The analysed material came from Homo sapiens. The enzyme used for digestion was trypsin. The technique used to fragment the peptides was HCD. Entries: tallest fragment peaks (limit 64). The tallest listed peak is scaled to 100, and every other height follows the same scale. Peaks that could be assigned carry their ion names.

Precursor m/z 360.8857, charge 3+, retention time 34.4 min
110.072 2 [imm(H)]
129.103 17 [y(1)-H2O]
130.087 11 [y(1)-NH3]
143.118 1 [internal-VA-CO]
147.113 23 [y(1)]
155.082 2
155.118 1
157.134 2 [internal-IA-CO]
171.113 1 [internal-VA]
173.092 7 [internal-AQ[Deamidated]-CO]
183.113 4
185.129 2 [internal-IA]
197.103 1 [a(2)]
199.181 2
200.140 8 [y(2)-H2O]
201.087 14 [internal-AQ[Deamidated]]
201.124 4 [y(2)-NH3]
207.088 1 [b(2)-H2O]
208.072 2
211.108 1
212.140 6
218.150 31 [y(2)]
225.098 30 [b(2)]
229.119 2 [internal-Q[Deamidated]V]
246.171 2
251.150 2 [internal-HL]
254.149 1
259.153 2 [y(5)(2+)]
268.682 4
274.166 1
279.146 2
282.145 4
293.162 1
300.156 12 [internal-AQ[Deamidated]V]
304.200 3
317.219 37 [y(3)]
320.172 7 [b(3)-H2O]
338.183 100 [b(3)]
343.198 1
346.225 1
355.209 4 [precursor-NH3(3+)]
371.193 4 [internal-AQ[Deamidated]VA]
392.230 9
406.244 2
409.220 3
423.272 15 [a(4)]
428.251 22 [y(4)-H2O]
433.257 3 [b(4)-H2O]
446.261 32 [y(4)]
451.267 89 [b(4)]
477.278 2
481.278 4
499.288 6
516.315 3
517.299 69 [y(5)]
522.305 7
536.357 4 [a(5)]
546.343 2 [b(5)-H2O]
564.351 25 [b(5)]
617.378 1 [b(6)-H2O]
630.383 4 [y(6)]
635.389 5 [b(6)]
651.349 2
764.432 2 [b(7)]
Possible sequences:
- SHLIIAQ[Deamidated]VAK: 0.99
Formula: C49H85N13O14 | Calculated monoisotopic mass: 1079.6339 Da | Explained intensity: 88% | Protein: Biotinidase (BTD, P43251) | Precursor neutral mass: 1079.635 Da | Order taken from the database: S1-H2